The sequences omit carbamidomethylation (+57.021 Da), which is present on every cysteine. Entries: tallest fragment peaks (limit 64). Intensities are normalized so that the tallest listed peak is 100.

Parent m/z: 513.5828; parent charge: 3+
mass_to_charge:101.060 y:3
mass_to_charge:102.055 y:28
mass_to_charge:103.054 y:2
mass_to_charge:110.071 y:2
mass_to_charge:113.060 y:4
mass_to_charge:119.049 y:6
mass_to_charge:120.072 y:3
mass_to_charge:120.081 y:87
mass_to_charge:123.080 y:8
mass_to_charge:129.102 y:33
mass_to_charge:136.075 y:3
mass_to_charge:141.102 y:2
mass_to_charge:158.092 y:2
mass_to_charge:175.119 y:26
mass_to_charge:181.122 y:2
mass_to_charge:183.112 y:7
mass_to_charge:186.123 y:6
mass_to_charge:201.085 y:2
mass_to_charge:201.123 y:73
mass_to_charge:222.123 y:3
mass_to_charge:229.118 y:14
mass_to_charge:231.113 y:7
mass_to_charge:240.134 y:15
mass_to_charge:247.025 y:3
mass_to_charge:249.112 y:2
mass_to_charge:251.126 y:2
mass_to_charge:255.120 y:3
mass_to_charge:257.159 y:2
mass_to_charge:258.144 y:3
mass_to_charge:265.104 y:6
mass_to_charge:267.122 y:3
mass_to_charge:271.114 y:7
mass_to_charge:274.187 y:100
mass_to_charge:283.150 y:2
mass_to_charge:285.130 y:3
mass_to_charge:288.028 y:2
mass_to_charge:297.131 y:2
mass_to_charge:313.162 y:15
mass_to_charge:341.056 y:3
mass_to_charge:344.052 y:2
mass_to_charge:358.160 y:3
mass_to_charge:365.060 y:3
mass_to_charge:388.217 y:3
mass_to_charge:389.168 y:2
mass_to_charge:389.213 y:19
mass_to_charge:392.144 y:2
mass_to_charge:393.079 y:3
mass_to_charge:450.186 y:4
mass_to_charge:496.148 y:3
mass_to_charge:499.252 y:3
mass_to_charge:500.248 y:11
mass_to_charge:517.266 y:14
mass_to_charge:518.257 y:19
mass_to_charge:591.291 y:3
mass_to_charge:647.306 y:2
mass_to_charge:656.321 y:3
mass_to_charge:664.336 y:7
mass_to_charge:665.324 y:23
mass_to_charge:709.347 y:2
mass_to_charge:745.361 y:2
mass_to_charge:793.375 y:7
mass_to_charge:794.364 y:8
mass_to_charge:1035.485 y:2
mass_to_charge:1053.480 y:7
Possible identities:
* DLEKSTAEFQ[Deamidated]DVR (0.99)
Molecular formula: C65H103N17O26
Calculated mass: 1537.7260 Da
Mass error: +0.4 ppm
Share of listed intensity explained: 70%
Protein match: A-kinase anchor protein 3 (AKAP3, O75969)
Organism: Homo sapiens
Stretches of unproven order: D1-L2, S5-A7
Interpreted peaks:
- 102.06: E immonium
- 120.08: F immonium
- 158.09: y1-NH3
- 175.12: y1
- 201.09: internal-AE
- 201.12: a2
- 229.12: b2
- 240.13: internal-EK-H2O
- 257.16: y2-NH3
- 258.14: internal-EK
- 274.19: y2
- 358.16: b3
- 388.22: internal-KSTA
- 389.17: internal-STAE
- 389.21: y3
- 392.14: internal-FQ[Deamidated]D
- 500.25: y4-H2O
- 518.26: y4
- 591.29: y10++
- 647.31: y5-H2O
- 656.32: b6-H2O
- 665.32: y5
- 794.36: y6
- 1053.48: y9

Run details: This sample is of Homo sapiens origin. Recorded for this sample: material: ejaculated spermatozoa. The peptides come from proteins digested with trypsin. Dissociation method: HCD.